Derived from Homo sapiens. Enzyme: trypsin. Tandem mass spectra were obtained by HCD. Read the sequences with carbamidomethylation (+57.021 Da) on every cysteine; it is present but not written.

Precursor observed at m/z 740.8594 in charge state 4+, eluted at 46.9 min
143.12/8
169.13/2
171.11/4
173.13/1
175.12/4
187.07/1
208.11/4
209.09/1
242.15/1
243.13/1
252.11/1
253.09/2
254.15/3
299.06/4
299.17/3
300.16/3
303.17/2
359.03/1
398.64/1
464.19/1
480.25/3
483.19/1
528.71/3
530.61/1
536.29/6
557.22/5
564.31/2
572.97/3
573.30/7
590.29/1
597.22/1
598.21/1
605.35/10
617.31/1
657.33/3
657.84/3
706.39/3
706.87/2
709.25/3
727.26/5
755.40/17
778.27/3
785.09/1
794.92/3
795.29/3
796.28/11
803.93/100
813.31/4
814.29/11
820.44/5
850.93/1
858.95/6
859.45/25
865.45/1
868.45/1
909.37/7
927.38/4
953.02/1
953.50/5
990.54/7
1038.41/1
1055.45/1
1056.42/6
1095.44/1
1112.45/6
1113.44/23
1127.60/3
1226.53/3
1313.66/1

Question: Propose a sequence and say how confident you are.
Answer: N(+0.98)HTEDESLEGIQPPVGEHGLNTPFSVR (prob. 99%)

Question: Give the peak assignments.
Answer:
int. GI-CO: 143.12
int. GI: 171.11
y1: 175.12
int. EG: 187.07
int. IQ: 242.15
int. LE: 243.13
b2: 253.09
int. PVG: 254.15
int. GIQ: 299.17
int. LEG: 300.16
y5++: 303.17
b7-H2O++: 398.64
b8++: 464.19
int. PPVGE: 480.25
b4: 483.19
b9++: 528.71
y15+++: 536.29
b10++: 557.22
y10++: 564.31
b5: 598.21
y5: 605.35
int. PPVGEH: 617.31
y12++: 657.33
y6: 706.39
y13++: 706.87
b6-H2O: 709.25
b6: 727.26
y14++: 755.40
y15-H2O++: 794.92
b7-H2O: 796.28
y15++: 803.93
b7: 814.29
y7: 820.44
y16-H2O++: 858.95
y16-NH3++: 859.45
b8-H2O: 909.37
b8: 927.38
y18++: 953.02
y9: 990.54
b9-H2O: 1038.41
b9: 1056.42
b10-H2O: 1095.44
b10: 1113.44
y10: 1127.60
b11: 1226.53
y12: 1313.66

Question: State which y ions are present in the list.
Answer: y1, y5, y6, y7, y9, y10, y12, y13, y14, y15 and y18.

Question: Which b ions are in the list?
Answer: b2, b4, b5, b6, b7, b8, b9, b10 and b11.

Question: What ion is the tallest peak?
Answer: The ion y15++ gives the peak at m/z 803.93; it corresponds to the last 15 residues (PPVGEHGLNTPFSVR), charge 2+.

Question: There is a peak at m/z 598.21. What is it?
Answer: m/z 598.21 corresponds to b5, i.e. the first 5 residues (NHTED), charge 1+.